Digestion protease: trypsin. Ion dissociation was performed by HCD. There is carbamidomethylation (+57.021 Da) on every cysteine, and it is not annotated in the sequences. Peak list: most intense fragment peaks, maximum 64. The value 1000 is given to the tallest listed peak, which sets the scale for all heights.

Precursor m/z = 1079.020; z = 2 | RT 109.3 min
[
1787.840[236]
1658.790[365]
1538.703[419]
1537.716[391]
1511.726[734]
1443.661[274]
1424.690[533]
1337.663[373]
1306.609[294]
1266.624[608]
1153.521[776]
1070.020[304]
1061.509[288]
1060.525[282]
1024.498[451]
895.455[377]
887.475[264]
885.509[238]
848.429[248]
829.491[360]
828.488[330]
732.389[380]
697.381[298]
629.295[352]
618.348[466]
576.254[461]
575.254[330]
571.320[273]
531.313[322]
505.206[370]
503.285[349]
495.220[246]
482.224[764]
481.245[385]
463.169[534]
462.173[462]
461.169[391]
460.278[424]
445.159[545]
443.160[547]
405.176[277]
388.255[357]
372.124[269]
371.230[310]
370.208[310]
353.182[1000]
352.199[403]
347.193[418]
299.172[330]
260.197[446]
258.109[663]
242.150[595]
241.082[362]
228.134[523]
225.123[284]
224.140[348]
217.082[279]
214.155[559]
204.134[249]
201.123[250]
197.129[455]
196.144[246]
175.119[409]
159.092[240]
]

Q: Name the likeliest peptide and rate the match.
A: {"QLQEFSSAIEEYNSALAEK": "near certain, 99%"}

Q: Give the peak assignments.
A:
mz,ion
353.182,b3-NH3
482.224,b4-NH3
1511.726,y14
258.109,int QE
1266.624,y11
242.150,b2
214.155,a2
1424.690,y13
618.348,y6
1024.498,y9
460.278,y4
347.193,y3
352.199,b3-H2O
481.245,b4-H2O
732.389,y7
895.455,y8
1337.663,y12
1658.790,y15
629.295,b5-NH3
224.140,b2-H2O
531.313,y5
370.208,b3
1070.020,p-H2O 2+
225.123,b2-NH3
405.176,int QEF
1787.840,y16

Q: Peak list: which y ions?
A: y3, y4, y5, y6, y7, y8, y9, y11, y12, y13, y14, y15 and y16.

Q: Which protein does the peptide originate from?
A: Centromere/kinetochore protein zw10 homolog (Zw10, O54692), residues 111 to 129.

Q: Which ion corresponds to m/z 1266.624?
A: At m/z 1266.624: y11, corresponding to the last 11 residues (IEEYNSALAEK), charge 1+.

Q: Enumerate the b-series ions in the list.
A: b2 and b3.